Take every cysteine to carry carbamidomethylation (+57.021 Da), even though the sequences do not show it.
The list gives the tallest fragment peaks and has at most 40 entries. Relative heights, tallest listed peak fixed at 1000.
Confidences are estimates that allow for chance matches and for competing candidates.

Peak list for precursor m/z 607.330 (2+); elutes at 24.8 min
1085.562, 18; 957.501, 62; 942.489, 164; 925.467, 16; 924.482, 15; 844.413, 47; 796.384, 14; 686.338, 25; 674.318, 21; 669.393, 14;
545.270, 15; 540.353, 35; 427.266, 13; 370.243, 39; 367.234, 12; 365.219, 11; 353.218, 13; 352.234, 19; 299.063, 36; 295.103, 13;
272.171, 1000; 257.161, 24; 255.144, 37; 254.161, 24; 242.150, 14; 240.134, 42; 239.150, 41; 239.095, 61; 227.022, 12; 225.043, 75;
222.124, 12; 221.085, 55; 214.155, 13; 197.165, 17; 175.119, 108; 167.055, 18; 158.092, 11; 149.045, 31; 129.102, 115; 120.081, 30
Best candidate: KQIGIETGDPR 99%
Modifications: none; Monoisotopic mass: 1212.6463 Da; Measured neutral mass: 1212.645 Da; Order not fixed by the main ion series: T7-D9
Peak assignments: 272.171 y2, 942.489 b9, 175.119 y1, 957.501 y9, 844.413 y8, 240.134 b2-NH3, 239.150 b2-H2O, 370.243 b3, 255.144 y2-NH3, 540.353 b5, 257.161 b2, 254.161 y2-H2O, 352.234 b3-H2O, 1085.562 y10, 925.467 b9-NH3, 924.482 b9-H2O, 545.270 y5, 242.150 int QI, 669.393 b6, 353.218 b3-NH3, 214.155 int QI-CO, 427.266 b4, 158.092 y1-NH3

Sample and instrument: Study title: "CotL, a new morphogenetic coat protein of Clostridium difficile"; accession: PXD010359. Sample species: Clostridioides difficile 630. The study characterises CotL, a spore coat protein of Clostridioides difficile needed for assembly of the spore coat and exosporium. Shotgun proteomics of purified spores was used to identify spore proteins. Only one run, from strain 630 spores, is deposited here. Sample conditions: strain: 630; material: spores; extract: total spore proteins, urea 8 M. Enzyme used for proteolysis: trypsin. Setup: Q Exactive HF, HCD.